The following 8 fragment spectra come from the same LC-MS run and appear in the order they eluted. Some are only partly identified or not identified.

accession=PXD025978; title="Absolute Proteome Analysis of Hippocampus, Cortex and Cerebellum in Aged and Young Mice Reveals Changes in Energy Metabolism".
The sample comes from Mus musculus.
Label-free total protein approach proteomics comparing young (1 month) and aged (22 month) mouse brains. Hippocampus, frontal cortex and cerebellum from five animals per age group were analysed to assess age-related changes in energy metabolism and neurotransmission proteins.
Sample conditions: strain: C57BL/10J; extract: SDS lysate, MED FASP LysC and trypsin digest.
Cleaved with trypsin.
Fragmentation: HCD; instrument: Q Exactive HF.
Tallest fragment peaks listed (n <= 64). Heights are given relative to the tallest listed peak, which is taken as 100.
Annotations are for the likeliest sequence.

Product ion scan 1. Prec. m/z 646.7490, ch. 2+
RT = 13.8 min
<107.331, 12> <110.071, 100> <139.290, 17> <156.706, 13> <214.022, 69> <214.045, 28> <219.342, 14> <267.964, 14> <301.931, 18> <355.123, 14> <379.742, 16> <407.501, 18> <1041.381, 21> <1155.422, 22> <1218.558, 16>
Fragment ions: 1041.38 = y9, 1155.42 = y10, 110.07 = imm. H
Proposed peptides:
1. HNMCGDTEEEK, uncertain

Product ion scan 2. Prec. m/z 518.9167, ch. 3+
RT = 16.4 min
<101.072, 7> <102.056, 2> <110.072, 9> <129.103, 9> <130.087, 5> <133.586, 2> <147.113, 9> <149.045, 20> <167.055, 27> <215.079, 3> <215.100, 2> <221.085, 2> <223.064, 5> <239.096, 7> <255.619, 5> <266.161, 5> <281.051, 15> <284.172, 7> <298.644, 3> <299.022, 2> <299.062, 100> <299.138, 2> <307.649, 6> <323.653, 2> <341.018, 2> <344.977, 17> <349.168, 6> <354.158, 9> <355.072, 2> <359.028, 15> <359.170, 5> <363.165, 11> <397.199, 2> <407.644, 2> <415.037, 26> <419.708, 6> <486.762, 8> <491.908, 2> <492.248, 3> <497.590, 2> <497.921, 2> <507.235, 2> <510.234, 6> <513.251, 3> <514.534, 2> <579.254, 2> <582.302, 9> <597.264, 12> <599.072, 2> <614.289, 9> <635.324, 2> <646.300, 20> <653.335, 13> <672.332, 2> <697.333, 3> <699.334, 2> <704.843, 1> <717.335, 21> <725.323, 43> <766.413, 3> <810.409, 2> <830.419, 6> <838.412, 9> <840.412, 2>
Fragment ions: 147.11 = y1, 646.30 = y6, 323.65 = y6²⁺, 363.17 = b3, 510.23 = b4, 255.62 = b4²⁺, 597.26 = b9²⁺, 129.10 = y1-H2O, 130.09 = y1-NH3, 110.07 = imm. H
Proposed peptides:
1. M(+15.99)KSFWGRHM(+15.99)SAGK, probable
Mass error: +3.3 ppm

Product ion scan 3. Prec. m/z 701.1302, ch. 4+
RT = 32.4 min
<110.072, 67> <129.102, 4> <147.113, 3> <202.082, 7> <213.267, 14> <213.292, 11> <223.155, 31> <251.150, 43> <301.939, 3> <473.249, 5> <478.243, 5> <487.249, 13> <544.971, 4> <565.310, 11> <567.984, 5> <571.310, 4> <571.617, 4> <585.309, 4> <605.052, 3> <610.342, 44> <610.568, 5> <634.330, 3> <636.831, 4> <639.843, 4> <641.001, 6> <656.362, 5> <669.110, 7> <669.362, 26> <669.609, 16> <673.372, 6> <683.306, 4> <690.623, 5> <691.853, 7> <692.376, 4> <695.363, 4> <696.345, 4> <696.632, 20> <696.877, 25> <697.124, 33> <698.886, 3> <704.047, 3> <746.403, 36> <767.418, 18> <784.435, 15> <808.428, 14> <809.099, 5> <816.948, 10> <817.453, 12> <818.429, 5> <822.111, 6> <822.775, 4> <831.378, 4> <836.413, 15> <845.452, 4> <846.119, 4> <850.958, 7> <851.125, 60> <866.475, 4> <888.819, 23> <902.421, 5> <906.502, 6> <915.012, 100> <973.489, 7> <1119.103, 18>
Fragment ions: 147.11 = y1, 698.89 = y12²⁺, 767.42 = y13²⁺, 816.95 = y14²⁺, 544.97 = y14³⁺, 915.01 = y16²⁺, 610.34 = y16³⁺, 1119.10 = y20²⁺, 746.40 = y20³⁺, 822.11 = y22³⁺, 851.13 = y23³⁺, 888.82 = y24³⁺, 251.15 = b2, 565.31 = b5, 973.49 = b9, 487.25 = b9²⁺, 585.31 = b11²⁺, 129.10 = y1-H2O, 906.50 = y16-NH3²⁺, 478.24 = b9-H2O²⁺, 223.16 = a2, 696.63 = prec-H2O⁴⁺, 696.88 = prec-NH3⁴⁺, 202.08 = internal-SN, 110.07 = imm. H, 697.12 = prec-NH3⁴⁺ iso1, 817.45 = y14²⁺ iso1
Proposed peptides:
1. HLSNLPSSHPVVHQQPARSEVPRTK, probable
Mass error: +2.6 ppm; Protein's organism: Mus musculus

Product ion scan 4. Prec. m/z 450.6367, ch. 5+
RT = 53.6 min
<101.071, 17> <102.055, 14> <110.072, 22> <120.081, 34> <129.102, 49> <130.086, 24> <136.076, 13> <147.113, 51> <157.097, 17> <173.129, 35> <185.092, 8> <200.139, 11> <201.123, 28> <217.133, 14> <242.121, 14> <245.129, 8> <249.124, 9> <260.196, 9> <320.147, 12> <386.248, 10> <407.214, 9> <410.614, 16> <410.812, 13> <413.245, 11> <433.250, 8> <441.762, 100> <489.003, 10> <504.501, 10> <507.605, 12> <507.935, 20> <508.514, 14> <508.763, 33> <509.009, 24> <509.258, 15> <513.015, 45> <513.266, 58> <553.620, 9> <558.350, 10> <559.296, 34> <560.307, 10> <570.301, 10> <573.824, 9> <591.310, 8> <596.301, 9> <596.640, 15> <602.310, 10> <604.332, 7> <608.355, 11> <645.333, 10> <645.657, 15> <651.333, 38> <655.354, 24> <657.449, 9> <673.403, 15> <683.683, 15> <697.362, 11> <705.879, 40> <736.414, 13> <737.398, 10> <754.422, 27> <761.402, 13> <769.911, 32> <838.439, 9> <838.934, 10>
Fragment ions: 147.11 = y1, 260.20 = y2, 573.82 = y9²⁺, 655.35 = y10²⁺, 705.88 = y11²⁺, 769.91 = y12²⁺, 838.44 = y13²⁺, 559.30 = y13³⁺, 602.31 = y14³⁺, 651.33 = y15³⁺, 683.68 = y16³⁺, 410.61 = y16⁵⁺, 201.12 = b2, 129.10 = y1-H2O, 130.09 = y1-NH3, 697.36 = y11-NH3²⁺, 761.40 = y12-NH3²⁺, 173.13 = a2, 101.07 = imm. Q, 102.06 = imm. E, 110.07 = imm. H, 120.08 = imm. F, 136.08 = imm. Y, 410.81 = y16⁵⁺ iso1, 838.93 = y13²⁺ iso1
Proposed peptides:
1. ISPFEHQTYCQRTLREIK, secure
Mass error: +2.2 ppm

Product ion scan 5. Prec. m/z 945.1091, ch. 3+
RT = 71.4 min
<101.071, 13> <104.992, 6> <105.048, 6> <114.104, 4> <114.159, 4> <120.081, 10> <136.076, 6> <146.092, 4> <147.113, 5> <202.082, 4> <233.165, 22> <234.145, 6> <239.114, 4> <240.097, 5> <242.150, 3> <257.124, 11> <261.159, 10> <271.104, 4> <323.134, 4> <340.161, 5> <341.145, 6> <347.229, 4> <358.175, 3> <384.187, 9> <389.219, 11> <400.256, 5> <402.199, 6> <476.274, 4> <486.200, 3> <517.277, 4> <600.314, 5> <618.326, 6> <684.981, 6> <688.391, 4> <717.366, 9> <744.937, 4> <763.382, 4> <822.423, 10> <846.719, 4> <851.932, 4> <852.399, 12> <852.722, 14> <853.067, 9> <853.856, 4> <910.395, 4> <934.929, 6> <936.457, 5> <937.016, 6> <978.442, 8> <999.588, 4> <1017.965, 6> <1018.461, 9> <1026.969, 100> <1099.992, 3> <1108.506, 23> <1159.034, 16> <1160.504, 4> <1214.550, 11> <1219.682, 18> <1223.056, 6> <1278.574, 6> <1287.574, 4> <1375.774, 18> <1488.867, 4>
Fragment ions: 147.11 = y1, 234.15 = y2, 347.23 = y3, 476.27 = y4, 934.93 = y17²⁺, 978.44 = y18²⁺, 1026.97 = y19²⁺, 1108.51 = y20²⁺, 1159.03 = y21²⁺, 1223.06 = y22²⁺, 261.16 = b2, 389.22 = b3, 517.28 = b4, 618.33 = b5, 1017.97 = y19-H2O²⁺, 1018.46 = y19-NH3²⁺, 1099.99 = y20-NH3²⁺, 1214.55 = y22-NH3²⁺, 1278.57 = y23-NH3²⁺, 600.31 = b5-H2O, 763.38 = b6-H2O, 233.17 = a2, 202.08 = internal-SGG, 242.15 = internal-IQ, 257.12 = internal-QQ, 340.16 = internal-QQT-H2O, 358.18 = internal-QQT, 101.07 = imm. Q, 120.08 = imm. F, 136.08 = imm. Y
Proposed peptides:
1. FIQQTYPSGGEEQAQYCRAAEELSK, probable
Mass error: +1.1 ppm; Protein's organism: Mus musculus

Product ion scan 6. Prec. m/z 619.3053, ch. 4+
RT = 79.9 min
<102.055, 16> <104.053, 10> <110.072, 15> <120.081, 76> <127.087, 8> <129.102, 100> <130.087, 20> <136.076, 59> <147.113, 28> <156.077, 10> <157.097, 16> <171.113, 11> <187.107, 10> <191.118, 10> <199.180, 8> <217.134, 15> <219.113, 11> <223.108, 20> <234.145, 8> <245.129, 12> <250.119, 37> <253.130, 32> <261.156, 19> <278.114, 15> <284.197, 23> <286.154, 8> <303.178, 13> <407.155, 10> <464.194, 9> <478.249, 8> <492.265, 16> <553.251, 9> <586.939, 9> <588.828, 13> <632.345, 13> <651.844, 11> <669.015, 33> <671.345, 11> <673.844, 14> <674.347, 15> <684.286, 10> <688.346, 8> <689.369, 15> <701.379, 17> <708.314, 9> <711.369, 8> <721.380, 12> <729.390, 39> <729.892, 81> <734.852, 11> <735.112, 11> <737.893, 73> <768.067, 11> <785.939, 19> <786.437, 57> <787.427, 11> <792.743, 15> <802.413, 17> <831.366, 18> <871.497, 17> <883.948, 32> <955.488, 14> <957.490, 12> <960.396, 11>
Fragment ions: 147.11 = y1, 588.83 = y10²⁺, 632.35 = y11²⁺, 689.37 = y12²⁺, 737.89 = y13²⁺, 492.27 = y13³⁺, 802.41 = y14²⁺, 883.95 = y15²⁺, 957.49 = y16²⁺, 219.11 = b2, 464.19 = b4, 708.31 = b6, 129.10 = y1-H2O, 130.09 = y1-NH3, 191.12 = a2, 102.06 = imm. E, 104.05 = imm. M, 120.08 = imm. F, 136.08 = imm. Y
Proposed peptides:
1. FAMNPFYEPNSPIRSSAFDRK, secure
Mass error: +2.9 ppm; Protein's organism: Mus musculus

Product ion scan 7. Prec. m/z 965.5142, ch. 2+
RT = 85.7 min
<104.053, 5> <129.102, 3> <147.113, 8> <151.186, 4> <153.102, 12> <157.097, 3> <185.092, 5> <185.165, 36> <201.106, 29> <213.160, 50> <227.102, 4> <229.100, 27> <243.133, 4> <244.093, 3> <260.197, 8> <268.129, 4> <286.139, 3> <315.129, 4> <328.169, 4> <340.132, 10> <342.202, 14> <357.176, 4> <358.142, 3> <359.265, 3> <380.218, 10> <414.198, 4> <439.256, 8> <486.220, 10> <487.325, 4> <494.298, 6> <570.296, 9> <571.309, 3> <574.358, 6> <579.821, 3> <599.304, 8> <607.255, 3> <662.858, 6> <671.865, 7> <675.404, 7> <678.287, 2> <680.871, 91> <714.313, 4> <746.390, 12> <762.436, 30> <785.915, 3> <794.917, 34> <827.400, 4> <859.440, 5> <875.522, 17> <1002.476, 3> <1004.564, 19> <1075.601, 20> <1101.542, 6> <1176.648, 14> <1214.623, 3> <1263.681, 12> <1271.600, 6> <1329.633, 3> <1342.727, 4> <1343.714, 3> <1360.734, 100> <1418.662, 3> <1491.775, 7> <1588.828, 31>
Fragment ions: 147.11 = y1, 260.20 = y2, 359.27 = y3, 487.33 = y5, 574.36 = y6, 675.40 = y7, 762.44 = y8, 875.52 = y9, 1004.56 = y10, 1075.60 = y11, 1176.65 = y12, 1263.68 = y13, 1360.73 = y14, 680.87 = y14²⁺, 1491.78 = y15, 746.39 = y15²⁺, 1588.83 = y16, 794.92 = y16²⁺, 859.44 = y17²⁺, 213.16 = b2, 342.20 = b3, 439.26 = b4, 570.30 = b5, 129.10 = y1-H2O, 579.82 = y12-H2O²⁺, 1342.73 = y14-H2O, 1343.71 = y14-NH3, 671.87 = y14-H2O²⁺, 785.92 = y16-H2O²⁺, 185.17 = a2, 157.10 = internal-PS-CO, 185.09 = internal-PS, 201.11 = internal-PM-CO, 227.10 = internal-EP, 229.10 = internal-PM, 243.13 = internal-LE, 268.13 = internal-PST-H2O, 286.14 = internal-PST, 340.13 = internal-EPM-H2O, 357.18 = internal-PSTA, 358.14 = internal-EPM, 486.22 = internal-PSTAE, 599.30 = internal-PSTAEI, 104.05 = imm. M
Proposed peptides:
1. VLEPMPSTAEISTSGAVLK, secure
Mass error: +0.5 ppm; Protein's organism: Mus musculus

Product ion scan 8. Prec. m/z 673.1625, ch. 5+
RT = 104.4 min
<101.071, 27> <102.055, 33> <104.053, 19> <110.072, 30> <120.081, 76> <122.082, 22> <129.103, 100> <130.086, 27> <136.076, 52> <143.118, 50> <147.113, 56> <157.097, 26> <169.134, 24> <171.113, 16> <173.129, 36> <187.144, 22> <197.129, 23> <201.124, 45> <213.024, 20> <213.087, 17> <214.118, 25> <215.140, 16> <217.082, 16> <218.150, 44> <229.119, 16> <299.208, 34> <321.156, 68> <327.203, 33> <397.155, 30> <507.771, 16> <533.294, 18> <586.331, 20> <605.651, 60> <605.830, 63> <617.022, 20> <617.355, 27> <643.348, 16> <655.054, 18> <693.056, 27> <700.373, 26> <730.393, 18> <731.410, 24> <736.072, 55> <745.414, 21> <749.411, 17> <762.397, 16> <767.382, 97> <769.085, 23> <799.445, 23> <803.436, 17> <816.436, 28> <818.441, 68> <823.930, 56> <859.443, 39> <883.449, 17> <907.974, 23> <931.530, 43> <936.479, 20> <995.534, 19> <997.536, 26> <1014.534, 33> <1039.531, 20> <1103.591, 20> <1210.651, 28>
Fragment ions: 147.11 = y1, 218.15 = y2, 586.33 = y5, 700.37 = y6, 799.45 = y7, 1014.53 = y9, 507.77 = y9²⁺, 1210.65 = y11, 605.83 = y11²⁺, 617.02 = y17³⁺, 693.06 = y19³⁺, 1103.59 = y20²⁺, 736.07 = y20³⁺, 769.09 = y21³⁺, 157.10 = b2, 214.12 = b3, 327.20 = b4, 130.09 = y1-NH3, 201.12 = y2-NH3, 129.10 = a2, 299.21 = a4, 101.07 = imm. Q, 102.06 = imm. E, 617.36 = y17³⁺ iso1
Proposed peptides:
1. GVGIISEGNETVEDIAARLNIPVSQVNPRDAK, probable
Mass error: +3.7 ppm; Protein's organism: Mus musculus